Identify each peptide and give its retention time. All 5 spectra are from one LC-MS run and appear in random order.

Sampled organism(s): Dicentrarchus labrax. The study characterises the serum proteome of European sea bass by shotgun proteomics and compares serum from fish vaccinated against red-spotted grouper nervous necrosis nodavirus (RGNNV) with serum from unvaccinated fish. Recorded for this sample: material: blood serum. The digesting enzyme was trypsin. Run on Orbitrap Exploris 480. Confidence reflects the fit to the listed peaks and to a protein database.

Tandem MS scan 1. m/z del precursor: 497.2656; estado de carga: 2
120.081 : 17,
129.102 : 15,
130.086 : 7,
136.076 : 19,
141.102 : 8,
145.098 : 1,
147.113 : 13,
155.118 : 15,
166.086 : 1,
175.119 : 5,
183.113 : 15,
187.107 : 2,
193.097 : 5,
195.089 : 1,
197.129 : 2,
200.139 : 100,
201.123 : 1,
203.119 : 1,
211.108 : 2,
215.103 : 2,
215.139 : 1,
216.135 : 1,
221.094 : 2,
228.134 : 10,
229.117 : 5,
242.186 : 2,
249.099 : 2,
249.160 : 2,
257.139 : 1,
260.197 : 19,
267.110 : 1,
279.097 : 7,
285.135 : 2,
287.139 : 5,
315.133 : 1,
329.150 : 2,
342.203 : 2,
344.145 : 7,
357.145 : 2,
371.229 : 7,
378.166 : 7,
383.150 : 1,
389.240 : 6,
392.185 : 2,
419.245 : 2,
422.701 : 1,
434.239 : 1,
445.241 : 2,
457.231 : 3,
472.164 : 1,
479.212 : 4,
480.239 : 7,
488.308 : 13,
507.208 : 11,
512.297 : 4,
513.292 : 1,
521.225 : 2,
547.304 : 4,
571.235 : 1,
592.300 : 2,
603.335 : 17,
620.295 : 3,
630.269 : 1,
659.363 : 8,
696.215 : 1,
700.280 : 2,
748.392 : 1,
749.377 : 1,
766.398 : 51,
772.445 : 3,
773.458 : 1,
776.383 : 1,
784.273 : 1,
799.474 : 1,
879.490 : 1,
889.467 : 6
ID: NIYDVELK
Confidence: 99%
Annotation:
- 129.102: y1-H2O
- 130.086: y1-NH3
- 136.076: Imm-Y
- 147.113: y1
- 187.107: int DV-CO
- 200.139: a2
- 201.123: int VE-CO
- 211.108: b2-NH3
- 215.103: int DV
- 228.134: b2
- 229.117: int VE
- 242.186: y2-H2O
- 260.197: y2
- 279.097: int YD
- 342.203: int VEL
- 344.145: int DVE
- 371.229: y3-H2O
- 378.166: int YDV
- 389.240: y3
- 392.185: int IYD
- 457.231: int DVEL
- 488.308: y4
- 507.208: int YDVE
- 603.335: y5
- 748.392: y6-H2O
- 749.377: y6-NH3
- 766.398: y6
- 879.490: y7
Retention time: 49.8 min

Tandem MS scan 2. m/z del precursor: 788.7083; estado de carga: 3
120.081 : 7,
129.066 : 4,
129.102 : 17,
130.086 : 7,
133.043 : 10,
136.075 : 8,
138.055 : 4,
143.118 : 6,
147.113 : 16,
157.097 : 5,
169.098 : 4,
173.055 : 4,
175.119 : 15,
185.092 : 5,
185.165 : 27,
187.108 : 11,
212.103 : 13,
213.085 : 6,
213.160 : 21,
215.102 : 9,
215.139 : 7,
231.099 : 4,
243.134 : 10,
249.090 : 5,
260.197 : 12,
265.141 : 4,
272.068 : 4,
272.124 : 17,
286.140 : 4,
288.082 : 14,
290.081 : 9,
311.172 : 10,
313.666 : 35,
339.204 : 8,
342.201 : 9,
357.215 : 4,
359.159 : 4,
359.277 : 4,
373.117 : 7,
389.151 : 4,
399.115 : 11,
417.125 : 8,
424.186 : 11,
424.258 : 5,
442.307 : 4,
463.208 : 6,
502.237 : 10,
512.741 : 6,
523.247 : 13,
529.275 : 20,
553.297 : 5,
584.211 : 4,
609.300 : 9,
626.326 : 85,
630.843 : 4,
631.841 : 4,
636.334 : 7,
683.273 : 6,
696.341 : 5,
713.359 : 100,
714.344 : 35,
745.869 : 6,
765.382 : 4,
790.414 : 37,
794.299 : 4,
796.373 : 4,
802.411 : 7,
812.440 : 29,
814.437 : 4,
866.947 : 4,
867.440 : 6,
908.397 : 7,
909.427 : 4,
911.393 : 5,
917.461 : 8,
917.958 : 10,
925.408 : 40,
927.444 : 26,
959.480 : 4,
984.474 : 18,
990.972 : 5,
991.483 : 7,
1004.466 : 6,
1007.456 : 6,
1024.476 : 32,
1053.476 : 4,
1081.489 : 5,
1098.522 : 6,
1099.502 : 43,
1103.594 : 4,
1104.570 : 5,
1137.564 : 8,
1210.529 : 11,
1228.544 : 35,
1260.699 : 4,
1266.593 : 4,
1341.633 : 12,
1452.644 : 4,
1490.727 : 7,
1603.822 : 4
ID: IVEC[Carbamidomethyl]PDPNVLENGN[Deamidated]VSPPQER
Confidence: 99%
Annotation:
- 133.043: Imm-C(cam)
- 157.097: int SP-CO
- 169.098: int VS-H2O
- 173.055: int GN[Deamidated]
- 175.119: y1
- 185.092: int SP
- 185.165: a2
- 187.108: int VS
- 212.103: int PN
- 213.085: int PD
- 213.160: b2
- 215.102: int N[Deamidated]V
- 215.139: int LE-CO
- 243.134: int LE
- 265.141: y4²⁺
- 272.068: int EC[Carbamidomethyl]-H2O
- 272.124: int GN[Deamidated]V
- 290.081: int EC[Carbamidomethyl]
- 311.172: int PNV
- 313.666: y5²⁺
- 342.201: b3
- 359.159: int GN[Deamidated]VS
- 373.117: int C[Carbamidomethyl]PD
- 389.151: int VEC[Carbamidomethyl]
- 424.186: int PDPN
- 424.258: int PNVL
- 502.237: b4
- 529.275: y4
- 553.297: int PNVLE
- 609.300: y5-NH3
- 626.326: y5
- 636.334: int PDPNVL
- 696.341: y6-NH3
- 713.359: y6
- 909.427: y8-H2O
- 925.408: b8
- 927.444: y8
- 984.474: y9
- 1007.456: b9-NH3
- 1024.476: b9
- 1081.489: y10-NH3
- 1098.522: y10
- 1137.564: b10
- 1210.529: y11-NH3
- 1266.593: b11
Retention time: 60.9 min

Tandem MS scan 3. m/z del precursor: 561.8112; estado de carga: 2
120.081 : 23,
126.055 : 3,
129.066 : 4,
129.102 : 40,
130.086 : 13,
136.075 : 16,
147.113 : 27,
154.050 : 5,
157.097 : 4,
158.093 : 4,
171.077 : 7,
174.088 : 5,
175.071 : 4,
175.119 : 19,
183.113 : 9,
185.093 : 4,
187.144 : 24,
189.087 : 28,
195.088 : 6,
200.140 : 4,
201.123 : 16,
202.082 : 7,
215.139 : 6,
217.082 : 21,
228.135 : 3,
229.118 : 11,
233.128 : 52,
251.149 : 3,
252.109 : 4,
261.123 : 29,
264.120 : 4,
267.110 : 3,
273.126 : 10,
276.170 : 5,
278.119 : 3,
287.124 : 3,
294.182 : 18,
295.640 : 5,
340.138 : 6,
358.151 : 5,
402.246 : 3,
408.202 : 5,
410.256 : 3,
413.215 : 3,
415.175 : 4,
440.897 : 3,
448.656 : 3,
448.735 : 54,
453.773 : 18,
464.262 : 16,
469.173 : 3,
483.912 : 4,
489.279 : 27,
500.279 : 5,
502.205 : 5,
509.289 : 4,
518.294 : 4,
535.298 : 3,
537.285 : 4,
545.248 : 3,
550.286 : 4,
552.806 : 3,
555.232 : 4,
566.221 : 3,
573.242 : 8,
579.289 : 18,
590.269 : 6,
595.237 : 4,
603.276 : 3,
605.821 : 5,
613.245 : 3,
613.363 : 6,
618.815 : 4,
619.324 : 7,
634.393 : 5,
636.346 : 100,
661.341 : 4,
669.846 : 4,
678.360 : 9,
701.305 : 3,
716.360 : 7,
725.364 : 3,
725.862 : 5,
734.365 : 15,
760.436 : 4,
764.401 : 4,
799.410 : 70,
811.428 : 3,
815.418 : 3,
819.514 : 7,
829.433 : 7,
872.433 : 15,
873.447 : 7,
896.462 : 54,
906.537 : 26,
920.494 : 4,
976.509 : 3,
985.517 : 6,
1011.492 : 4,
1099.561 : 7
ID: SESGKNLLFK
Confidence: 99%
Annotation:
- 120.081: Imm-F
- 129.102: y1-H2O
- 130.086: y1-NH3
- 147.113: y1
- 189.087: a2
- 217.082: b2
- 276.170: y2-H2O
- 294.182: y2
- 410.256: y7²⁺
- 453.773: y8²⁺
- 509.289: y9-H2O²⁺
- 518.294: y9²⁺
- 552.806: parent-H2O²⁺
- 603.276: b6
- 634.393: y5
- 716.360: b7
- 811.428: b8-H2O
- 819.514: y7
- 829.433: b8
- 906.537: y8
- 976.509: b9
Retention time: 51.0 min

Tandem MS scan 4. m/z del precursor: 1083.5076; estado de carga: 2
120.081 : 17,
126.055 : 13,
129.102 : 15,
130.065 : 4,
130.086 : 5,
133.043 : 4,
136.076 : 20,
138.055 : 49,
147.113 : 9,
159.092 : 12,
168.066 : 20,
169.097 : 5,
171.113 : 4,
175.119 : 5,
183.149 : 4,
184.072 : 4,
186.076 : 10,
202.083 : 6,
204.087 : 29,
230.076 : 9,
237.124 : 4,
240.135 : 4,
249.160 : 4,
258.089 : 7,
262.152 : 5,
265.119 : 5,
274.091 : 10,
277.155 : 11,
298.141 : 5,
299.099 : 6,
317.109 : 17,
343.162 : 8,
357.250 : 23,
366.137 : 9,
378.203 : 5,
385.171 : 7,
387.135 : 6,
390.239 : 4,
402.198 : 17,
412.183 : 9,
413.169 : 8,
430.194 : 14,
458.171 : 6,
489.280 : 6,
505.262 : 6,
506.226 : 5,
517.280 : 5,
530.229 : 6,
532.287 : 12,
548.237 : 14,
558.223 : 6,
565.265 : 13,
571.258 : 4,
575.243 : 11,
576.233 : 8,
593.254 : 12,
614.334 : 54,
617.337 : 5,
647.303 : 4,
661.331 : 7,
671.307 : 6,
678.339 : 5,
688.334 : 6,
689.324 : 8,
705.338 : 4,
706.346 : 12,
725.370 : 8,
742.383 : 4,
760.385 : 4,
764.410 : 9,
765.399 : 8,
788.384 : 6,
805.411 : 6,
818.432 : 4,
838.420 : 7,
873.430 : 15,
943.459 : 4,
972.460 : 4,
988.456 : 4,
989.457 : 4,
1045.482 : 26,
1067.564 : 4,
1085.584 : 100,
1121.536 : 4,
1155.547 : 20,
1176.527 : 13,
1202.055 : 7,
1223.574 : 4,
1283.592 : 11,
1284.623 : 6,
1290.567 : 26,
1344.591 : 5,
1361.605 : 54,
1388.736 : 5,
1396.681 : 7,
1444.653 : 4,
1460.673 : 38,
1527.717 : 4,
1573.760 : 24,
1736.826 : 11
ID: SNN[Deamidated]LYLVANMGDMQPC[Carbamidomethyl]PLK
Confidence: 90%
Lower-ranked matches: SN[Deamidated]NLYLVANMGDMQPC[Carbamidomethyl]PLK (prob. 10%)
These differ only in where the modification sits.
Annotation, assuming the first:
- 129.102: y1-H2O
- 130.086: y1-NH3
- 133.043: Imm-C(cam)
- 136.076: Imm-Y
- 147.113: y1
- 171.113: int VA
- 184.072: b2-H2O
- 202.083: b2
- 230.076: int NN[Deamidated]
- 249.160: int LY-CO
- 277.155: int LY
- 299.099: b3-H2O
- 317.109: b3
- 343.162: int NN[Deamidated]L
- 357.250: y3
- 390.239: int LYL
- 402.198: a4
- 412.183: b4-H2O
- 413.169: b4-NH3
- 430.194: b4
- 506.226: int NN[Deamidated]LY
- 517.280: y4
- 565.265: a5
- 575.243: b5-H2O
- 576.233: b5-NH3
- 593.254: b5
- 614.334: y5
- 688.334: b6-H2O
- 689.324: b6-NH3
- 706.346: b6
- 725.370: y6-NH3
- 788.384: b7-NH3
- 805.411: b7
- 873.430: y7
- 988.456: y8
- 989.457: y8 13C
- 1045.482: y9
- 1121.536: b10
- 1176.527: y10
- 1290.567: y11
- 1344.591: y12-NH3
- 1361.605: y12
- 1460.673: y13
- 1573.760: y14
- 1736.826: y15
Retention time: 88.5 min

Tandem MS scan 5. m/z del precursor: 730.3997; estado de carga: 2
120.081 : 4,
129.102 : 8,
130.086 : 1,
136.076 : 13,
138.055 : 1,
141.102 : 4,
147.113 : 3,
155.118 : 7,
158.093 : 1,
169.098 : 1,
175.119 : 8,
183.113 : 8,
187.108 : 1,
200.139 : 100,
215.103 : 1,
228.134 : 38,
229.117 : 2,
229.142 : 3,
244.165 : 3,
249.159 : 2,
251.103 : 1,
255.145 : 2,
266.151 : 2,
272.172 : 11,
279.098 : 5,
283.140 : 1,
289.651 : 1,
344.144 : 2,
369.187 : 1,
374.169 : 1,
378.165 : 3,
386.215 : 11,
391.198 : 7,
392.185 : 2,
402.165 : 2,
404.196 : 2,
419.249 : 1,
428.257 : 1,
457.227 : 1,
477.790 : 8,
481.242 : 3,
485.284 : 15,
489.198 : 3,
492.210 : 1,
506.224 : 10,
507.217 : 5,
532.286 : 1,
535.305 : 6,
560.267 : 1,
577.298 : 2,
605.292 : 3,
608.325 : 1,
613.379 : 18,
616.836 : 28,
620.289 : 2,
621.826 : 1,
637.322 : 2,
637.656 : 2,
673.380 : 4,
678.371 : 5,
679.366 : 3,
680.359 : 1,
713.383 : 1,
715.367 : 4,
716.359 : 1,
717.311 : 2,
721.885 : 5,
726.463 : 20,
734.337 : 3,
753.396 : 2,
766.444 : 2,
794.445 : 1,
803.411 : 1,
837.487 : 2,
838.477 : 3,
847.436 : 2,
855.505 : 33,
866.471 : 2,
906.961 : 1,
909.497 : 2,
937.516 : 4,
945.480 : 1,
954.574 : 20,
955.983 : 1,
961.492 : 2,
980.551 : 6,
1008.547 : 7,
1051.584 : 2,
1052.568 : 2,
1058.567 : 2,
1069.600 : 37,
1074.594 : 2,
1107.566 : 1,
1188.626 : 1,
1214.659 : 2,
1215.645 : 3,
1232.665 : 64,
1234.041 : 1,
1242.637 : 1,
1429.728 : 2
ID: NIYDVELKVNPR
Confidence: 99%
Annotation:
- 136.076: Imm-Y
- 158.093: y1-NH3
- 175.119: y1
- 187.108: int DV-CO
- 200.139: a2
- 215.103: int DV
- 228.134: b2
- 229.117: int VE
- 251.103: int YD-CO
- 255.145: y2-NH3
- 272.172: y2
- 279.098: int YD
- 344.144: int DVE
- 369.187: y3-NH3
- 374.169: b3-NH3
- 378.165: int YDV
- 386.215: y3
- 391.198: b3
- 392.185: int IYD
- 419.249: y7-H2O²⁺
- 428.257: y7²⁺
- 457.227: int DVEL
- 477.790: y8²⁺
- 485.284: y4
- 489.198: b4-NH3
- 506.224: b4
- 535.305: y9²⁺
- 577.298: a5
- 605.292: b5
- 608.325: y10-NH3²⁺
- 613.379: y5
- 616.836: y10²⁺
- 673.380: y11²⁺
- 717.311: b6-NH3
- 721.885: parent-NH3²⁺
- 726.463: y6
- 734.337: b6
- 838.477: y7-NH3
- 855.505: y7
- 954.574: y8
- 1051.584: y9-H2O
- 1052.568: y9-NH3
- 1069.600: y9
- 1074.594: b9
- 1188.626: b10
- 1214.659: y10-H2O
- 1215.645: y10-NH3
- 1232.665: y10
Retention time: 49.7 min